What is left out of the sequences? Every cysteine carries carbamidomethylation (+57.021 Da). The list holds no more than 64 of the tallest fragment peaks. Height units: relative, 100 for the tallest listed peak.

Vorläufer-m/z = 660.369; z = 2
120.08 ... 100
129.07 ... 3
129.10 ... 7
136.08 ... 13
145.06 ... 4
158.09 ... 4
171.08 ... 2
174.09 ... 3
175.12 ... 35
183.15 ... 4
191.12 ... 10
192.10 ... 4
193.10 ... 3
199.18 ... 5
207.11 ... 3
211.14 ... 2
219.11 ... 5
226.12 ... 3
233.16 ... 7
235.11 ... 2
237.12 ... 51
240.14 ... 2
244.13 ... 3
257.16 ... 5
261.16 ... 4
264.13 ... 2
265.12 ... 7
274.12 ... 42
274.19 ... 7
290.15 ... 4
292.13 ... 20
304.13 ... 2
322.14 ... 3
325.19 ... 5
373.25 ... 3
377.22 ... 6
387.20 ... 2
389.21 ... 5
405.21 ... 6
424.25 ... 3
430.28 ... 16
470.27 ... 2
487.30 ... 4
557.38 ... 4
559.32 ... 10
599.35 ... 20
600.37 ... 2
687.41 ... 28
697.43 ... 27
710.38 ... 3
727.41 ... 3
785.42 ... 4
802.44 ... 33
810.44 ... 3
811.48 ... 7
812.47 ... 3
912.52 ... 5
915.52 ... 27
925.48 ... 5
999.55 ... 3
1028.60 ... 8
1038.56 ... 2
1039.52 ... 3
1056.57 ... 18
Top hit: GSFLIDKEGVVR, probability 99%
Chemical formula: C59H98N16O18; Calculated mass: 1318.7245 Da; Cleavages seen: 10 of 11; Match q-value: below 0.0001; From protein: Thioredoxin peroxidase (ahpC, B4EU10); Protein's organism: Proteus mirabilis; Precursor neutral mass: 1318.723 Da
Peak assignments:
120.08 → immonium F
145.06 → b2
158.09 → y1-NH3
175.12 → y1
207.11 → internal SF-CO
233.16 → internal FL-CO
235.11 → internal SF
244.13 → internal DK
257.16 → y2-NH3
261.16 → internal FL
264.13 → a3
274.12 → b3-H2O
274.19 → y2
292.13 → b3
373.25 → y3
377.22 → a4
387.20 → b4-H2O
405.21 → b4
430.28 → y4
559.32 → y5
687.41 → y6
785.42 → y7-NH3
802.44 → y7
915.52 → y8
1028.60 → y9
Likely co-fragmented peptide: TYGSTNPINVVR/2 at m/z 660.85, with b2 265.12, b3 322.14, y4 487.30, y6 697.43, y7 811.48, y8 912.52, y9 999.55, y10 1056.57

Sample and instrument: The study's record names Candida albicans and Proteus mirabilis HI4320. Sample details: strain: HI4320; medium: KBM cell culture medium; treatment: none (unconditioned medium); time: 5 h. enzyme=trypsin. Spectra were acquired on Q Exactive HF.